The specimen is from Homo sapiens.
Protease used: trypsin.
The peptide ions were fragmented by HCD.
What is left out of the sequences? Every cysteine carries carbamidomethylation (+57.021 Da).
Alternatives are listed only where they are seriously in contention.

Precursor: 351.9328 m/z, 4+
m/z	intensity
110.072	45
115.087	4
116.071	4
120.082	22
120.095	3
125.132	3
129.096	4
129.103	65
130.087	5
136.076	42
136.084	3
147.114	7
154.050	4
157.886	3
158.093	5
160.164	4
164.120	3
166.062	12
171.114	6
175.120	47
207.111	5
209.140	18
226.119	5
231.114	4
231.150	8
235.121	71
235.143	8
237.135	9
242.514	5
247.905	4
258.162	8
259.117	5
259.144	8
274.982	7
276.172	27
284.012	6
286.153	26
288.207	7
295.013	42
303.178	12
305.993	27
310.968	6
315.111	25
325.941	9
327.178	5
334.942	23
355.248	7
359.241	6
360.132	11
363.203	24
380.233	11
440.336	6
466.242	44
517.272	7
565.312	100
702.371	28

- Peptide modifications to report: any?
  Modifications to report: none.

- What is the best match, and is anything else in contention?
  KFSENPHVYQR (confidence 0.99)

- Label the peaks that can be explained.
  110.072 (H immonium), 120.082 (F immonium), 136.076 (Y immonium), 158.093 (y1-NH3), 175.120 (y1), 209.140 (internal HV-CO), 235.121 (internal PH), 237.135 (internal HV), 258.162 (b2-H2O), 259.144 (b2-NH3), 276.172 (b2), 286.153 (y2-NH3), 303.178 (y2), 363.203 (b3), 466.242 (y3), 565.312 (y4), 702.371 (y5)